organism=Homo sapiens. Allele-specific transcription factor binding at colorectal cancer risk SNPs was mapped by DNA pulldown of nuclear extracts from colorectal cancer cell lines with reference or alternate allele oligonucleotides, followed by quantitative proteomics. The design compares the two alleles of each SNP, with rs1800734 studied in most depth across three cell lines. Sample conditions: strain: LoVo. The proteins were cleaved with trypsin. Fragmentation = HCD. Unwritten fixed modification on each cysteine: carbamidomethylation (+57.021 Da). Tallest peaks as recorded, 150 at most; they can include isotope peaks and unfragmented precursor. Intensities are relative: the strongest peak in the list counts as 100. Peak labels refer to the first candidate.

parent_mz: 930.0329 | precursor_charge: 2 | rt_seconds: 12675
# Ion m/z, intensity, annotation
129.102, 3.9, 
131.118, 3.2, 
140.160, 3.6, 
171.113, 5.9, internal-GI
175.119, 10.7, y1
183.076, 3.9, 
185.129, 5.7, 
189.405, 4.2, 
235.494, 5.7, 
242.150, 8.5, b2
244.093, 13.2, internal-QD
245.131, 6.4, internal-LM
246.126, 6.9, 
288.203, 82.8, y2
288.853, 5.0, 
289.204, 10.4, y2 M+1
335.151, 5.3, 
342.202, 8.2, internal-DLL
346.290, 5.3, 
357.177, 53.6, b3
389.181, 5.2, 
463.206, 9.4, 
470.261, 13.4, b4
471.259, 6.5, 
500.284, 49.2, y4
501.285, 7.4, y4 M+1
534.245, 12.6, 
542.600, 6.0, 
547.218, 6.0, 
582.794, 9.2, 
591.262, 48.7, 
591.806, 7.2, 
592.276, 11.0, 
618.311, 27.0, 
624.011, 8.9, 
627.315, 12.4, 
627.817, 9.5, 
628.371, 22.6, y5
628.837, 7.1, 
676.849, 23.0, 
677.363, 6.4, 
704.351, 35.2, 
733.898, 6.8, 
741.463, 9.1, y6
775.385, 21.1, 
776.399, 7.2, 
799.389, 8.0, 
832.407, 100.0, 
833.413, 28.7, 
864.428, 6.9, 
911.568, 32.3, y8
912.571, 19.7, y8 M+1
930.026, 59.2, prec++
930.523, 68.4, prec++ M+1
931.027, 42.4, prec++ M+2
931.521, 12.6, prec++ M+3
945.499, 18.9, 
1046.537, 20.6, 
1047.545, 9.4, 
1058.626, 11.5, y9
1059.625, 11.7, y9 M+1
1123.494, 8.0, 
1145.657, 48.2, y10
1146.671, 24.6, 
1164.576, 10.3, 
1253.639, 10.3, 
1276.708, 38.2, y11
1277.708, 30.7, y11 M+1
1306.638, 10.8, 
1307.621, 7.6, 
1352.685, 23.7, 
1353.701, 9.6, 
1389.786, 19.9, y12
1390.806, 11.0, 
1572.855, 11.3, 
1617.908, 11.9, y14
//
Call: IQDLLMSFGILKPDLR
Reliability: 90%
Modifications: none
Error: +6.8 ppm
Explained intensity: 52%
Bonds covered: 12 of 15
Source protein: PMS1 protein homolog 1 (PMS1, P54277)
Taxon: Homo sapiens
Observed mass: 1858.051 Da